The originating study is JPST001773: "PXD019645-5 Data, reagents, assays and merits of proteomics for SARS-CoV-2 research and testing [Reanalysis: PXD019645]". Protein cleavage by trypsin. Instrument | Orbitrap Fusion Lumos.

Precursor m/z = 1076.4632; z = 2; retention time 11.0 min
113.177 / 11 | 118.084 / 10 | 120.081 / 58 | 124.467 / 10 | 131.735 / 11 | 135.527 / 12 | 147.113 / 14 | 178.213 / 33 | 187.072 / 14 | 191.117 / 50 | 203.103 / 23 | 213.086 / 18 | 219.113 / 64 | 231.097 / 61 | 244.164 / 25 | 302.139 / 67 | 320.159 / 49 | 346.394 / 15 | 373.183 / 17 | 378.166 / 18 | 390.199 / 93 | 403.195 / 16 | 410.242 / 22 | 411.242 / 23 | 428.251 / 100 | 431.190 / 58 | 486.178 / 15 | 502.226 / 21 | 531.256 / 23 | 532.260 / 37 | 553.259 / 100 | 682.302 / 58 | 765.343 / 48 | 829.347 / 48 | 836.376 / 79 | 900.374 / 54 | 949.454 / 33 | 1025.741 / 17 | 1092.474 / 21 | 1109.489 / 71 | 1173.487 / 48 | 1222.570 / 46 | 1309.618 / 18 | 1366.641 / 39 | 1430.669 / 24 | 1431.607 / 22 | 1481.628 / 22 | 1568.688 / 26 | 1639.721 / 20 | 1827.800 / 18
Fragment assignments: y1 147.113, y4 390.199, y5 553.259, y6 682.302, y8 900.374, y10 1173.487, b2 219.113, b3 320.159, y7-CH4SO 765.343, y8-CH4SO 836.376, y9-CH4SO 949.454, y10-CH4SO 1109.489, y11-CH4SO 1222.570, y15-CH4SO 1568.688, y16-CH4SO 1639.721, b4-H2O 431.190, b5-H2O 502.226, a2 191.117, int(FTE) 378.166, Imm-F 120.081
Peptide candidates:
1. AFTEASDGSLC(cam)LAM(ox)EYGGEK | 0.90
Elemental formula: C90H138N22O35S2 | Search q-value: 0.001 | Order taken from the database: A1-F2, E4-L10, C11-L12, A13-M14, G17-E19